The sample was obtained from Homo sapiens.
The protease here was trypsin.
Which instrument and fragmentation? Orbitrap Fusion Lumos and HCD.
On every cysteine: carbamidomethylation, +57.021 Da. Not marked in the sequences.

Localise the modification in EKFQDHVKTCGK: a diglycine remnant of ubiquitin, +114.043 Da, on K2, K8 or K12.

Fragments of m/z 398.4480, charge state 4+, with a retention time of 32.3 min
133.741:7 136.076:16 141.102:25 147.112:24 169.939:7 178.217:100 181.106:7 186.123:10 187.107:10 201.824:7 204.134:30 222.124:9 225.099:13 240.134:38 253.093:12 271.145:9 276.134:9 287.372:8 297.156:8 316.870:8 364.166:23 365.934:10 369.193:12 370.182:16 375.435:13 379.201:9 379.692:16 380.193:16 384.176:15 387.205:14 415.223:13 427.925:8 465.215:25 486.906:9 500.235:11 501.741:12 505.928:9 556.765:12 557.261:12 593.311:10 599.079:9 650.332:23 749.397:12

What is seen for y(5)(2+) at 297.156, y(7)(2+) at 415.223 and y(5) at 593.311 fits K2 and does not fit K8. With the modification on K2 there is a fit to y(1) at 147.112, y(2) at 204.134 and y(4) at 465.215; with it on K12 there is not. The location is K2: EK(gg)FQDHVKTCGK.

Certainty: 0.85
Close rivals: EKFQDHVK(gg)TCGK (0.10)
Assigned peaks for the first candidate:
147.112: y(1)
186.123: y(2)-H2O
187.107: y(2)-NH3
204.134: y(2)
297.156: y(5)(2+)
364.166: y(3)
415.223: y(7)(2+)
465.215: y(4)
593.311: y(5)